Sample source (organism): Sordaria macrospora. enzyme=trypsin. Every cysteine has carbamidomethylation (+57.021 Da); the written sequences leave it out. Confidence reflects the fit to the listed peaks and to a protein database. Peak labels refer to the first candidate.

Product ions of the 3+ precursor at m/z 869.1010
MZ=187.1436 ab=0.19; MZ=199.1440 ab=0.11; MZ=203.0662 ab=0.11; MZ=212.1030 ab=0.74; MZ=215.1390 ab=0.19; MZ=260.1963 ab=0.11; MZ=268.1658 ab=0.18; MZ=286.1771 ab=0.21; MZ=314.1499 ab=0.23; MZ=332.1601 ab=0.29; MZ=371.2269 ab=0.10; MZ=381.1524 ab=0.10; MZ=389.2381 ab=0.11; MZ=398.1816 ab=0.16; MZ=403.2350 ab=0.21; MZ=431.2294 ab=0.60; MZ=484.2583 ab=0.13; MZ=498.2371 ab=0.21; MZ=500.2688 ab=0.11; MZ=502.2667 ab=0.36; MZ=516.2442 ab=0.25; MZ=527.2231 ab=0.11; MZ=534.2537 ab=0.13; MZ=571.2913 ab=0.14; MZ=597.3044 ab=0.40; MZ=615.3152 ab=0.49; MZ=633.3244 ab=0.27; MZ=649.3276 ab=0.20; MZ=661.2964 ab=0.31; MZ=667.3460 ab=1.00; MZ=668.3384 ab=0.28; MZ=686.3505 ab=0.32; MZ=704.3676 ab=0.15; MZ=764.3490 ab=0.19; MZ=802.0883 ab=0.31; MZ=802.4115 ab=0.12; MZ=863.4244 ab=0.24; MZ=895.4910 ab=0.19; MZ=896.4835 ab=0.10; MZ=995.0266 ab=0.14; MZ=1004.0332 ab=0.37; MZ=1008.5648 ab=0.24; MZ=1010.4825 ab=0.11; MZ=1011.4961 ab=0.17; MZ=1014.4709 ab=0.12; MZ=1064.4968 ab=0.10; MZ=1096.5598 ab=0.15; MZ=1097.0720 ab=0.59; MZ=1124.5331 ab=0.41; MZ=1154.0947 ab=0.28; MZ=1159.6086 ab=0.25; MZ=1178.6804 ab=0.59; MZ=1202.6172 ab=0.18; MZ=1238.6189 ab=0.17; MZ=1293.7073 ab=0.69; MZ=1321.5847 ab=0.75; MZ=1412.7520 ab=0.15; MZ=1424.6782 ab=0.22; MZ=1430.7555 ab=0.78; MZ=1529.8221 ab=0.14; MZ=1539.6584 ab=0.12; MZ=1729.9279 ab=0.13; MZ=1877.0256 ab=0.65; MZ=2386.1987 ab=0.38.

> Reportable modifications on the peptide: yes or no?
Yes. Modification list: deamidation on N12.

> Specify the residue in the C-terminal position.
Lysine (K).

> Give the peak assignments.
y2 +LK: 260.20
y3 +E: 389.24
y7: 895.49
y8 +I: 1008.56
y10 +GI: 1178.68
y11 +N[+0.9840]: 1293.71
y12 +H: 1430.76
y13 +V: 1529.82
y15 +SI: 1729.93
y16 +F: 1877.03
y18++ +WE: 1096.56
b2 +SD: 203.07
y3-H2O: 371.23
y12-H2O: 1412.75
y17-NH3++: 995.03
y20-NH3: 2386.20
parent-NH3+++: 863.42
internal PNW: 398.18
internal PNWE: 527.22

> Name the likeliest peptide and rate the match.
SDPNWEFSIVHN[+0.9840]GIITNYKELK
Estimated probability: 0.99

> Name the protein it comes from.
glutamine--fructose-6-phosphate transaminase (isomerizing) (SMACR_00314, A0A8S9A5X9), residues 104 to 125.

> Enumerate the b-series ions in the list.
b2.